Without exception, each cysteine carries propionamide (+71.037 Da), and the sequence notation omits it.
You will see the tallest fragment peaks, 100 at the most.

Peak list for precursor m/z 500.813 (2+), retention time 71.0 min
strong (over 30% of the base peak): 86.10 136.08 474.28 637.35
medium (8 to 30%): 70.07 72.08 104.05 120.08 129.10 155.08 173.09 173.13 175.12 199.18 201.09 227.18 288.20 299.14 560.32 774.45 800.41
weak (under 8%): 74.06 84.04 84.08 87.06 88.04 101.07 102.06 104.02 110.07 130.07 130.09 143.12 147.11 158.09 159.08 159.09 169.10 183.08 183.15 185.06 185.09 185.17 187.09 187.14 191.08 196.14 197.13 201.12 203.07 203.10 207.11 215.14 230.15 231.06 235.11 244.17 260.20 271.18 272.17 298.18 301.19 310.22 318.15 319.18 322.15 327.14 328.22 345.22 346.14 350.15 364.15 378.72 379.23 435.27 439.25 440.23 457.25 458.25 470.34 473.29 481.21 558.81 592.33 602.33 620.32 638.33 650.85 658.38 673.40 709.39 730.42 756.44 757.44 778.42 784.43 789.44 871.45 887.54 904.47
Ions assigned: 175.12 (y1 +R) | 345.22 (y3 +IG) | 473.29 (y4 +Q) | 560.32 (y5 +S) | 673.40 (y6 +L) | 774.45 (y7 +T) | 227.18 (b2 +IL) | 328.22 (b3 +T) | 158.09 (y1-NH3) | 756.44 (y7-H2O) | 378.72 (y7-H2O 2+) | 435.27 (y8-H2O 2+) | 310.22 (b3-H2O) | 199.18 (a2) | 74.06 (imm T) | 84.04 (imm Q-NH3) | 86.10 (imm L/I) | 101.07 (imm Q)
Sequence: ILTLSQIGR
ID confidence: secure, 98%
Chemical formula: C44H81N13O13
Theoretical neutral mass: 999.6077 Da
Bond coverage: 6 of 8
From protein: 26S proteasome non-ATPase regulatory subunit 5 (PSMD5, Q16401)
Organism: Homo sapiens
Order taken from the database: I7-G8

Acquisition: The origin of the sample is Homo sapiens. Protease: trypsin. Run on Q Exactive HF, fragmented with HCD.